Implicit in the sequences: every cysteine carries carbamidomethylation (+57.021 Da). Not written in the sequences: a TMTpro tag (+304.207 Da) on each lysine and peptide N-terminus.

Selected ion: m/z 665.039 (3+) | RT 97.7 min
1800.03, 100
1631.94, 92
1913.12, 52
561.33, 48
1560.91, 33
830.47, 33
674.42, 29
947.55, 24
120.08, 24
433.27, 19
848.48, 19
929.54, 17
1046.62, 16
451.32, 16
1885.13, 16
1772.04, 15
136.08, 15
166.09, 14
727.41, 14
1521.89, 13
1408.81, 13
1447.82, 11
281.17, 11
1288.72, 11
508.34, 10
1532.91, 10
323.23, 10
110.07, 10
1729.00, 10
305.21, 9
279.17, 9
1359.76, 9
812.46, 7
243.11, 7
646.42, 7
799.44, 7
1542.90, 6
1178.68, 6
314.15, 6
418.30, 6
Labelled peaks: 166.09: y1 +F, 279.17: y2 +L, 433.27: b1 +Q, 561.33: b2 +Q, 674.42: b3 +I, 848.48: b5 +SS, 947.55: b6 +V, 1046.62: b7 +V, 1288.72: b9 +NQ, 1359.76: b10 +A, 830.47: b5-H2O, 929.54: b6-H2O, 646.42: a3, 314.15: int NQA, 120.08: imm(F), 305.21: tag ion
Peptide: QQISSVVNQANLQLF
Conf.: 99%
Molecular formula: C82[13C]7H146N22[15N]2O27
Share of listed intensity explained: 37%
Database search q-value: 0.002
Source protein: Protein NDRG4 (Ndrg4, Q9Z2L9)
Species: Rattus norvegicus
Measured neutral mass: 1992.095 Da
Termini: one end was not made by the enzyme

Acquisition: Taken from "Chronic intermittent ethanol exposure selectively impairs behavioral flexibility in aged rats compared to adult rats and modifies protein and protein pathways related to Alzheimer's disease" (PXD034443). The sample was sourced from Rattus norvegicus. Conditions of this sample: material: hippocampus; time: aged (70 weeks old at start); tmt mix: ethanol gavage and water gavage rats; fraction: 9. Protease: trypsin. Instrument of acquisition: Q Exactive HF.